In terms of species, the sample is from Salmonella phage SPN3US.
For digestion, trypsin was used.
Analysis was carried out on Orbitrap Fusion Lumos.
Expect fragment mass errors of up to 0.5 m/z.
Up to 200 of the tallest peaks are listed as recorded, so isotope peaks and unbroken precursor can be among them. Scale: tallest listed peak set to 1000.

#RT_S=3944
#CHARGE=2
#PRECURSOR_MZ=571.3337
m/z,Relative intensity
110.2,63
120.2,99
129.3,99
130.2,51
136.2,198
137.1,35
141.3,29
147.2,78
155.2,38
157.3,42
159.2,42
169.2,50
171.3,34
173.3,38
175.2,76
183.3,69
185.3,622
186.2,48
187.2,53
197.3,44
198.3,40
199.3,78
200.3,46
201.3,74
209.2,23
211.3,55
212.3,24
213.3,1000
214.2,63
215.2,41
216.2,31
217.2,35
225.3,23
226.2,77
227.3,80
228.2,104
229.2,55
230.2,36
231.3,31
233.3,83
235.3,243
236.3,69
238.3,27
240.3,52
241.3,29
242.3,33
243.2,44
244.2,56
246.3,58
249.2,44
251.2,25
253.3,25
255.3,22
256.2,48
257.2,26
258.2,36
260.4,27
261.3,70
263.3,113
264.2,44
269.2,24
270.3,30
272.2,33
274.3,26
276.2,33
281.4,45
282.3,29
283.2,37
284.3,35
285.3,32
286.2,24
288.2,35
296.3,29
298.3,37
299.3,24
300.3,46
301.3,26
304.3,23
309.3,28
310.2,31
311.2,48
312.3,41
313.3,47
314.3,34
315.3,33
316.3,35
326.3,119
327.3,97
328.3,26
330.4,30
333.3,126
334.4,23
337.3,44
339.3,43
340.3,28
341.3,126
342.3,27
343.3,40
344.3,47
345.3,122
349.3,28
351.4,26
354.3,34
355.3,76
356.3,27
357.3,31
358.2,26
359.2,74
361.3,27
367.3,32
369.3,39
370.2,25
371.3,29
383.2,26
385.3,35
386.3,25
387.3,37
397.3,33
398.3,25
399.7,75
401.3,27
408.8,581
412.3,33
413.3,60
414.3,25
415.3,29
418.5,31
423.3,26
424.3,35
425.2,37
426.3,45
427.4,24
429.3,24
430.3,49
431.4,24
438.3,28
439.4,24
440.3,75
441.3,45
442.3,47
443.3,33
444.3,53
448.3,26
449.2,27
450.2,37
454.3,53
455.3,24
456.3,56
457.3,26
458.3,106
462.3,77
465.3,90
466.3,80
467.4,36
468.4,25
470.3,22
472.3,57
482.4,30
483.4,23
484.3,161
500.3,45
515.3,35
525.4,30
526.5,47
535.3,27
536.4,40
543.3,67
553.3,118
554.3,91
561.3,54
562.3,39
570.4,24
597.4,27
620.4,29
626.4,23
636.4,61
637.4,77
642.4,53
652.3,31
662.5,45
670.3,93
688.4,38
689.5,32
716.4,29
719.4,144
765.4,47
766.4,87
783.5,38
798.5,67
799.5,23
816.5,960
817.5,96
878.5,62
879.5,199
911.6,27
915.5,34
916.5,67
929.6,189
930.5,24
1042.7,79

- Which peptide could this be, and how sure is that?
  VLLPGTVEWK 99%

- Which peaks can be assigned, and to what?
  y1 (147.2) | a2 (185.3) | b2 (213.3) | a3 (298.3) | b3 (326.3) | y2 (333.3) | y7 2+ (408.8) | b4 (423.3) | y8 2+ (465.3) | y4 (561.3) | y6 (719.4) | y7 (816.5) | y7 isotope (817.5) | y8 (929.6) | y8 isotope (930.5) | y9 (1042.7)

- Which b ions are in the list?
  b2, b3 and b4.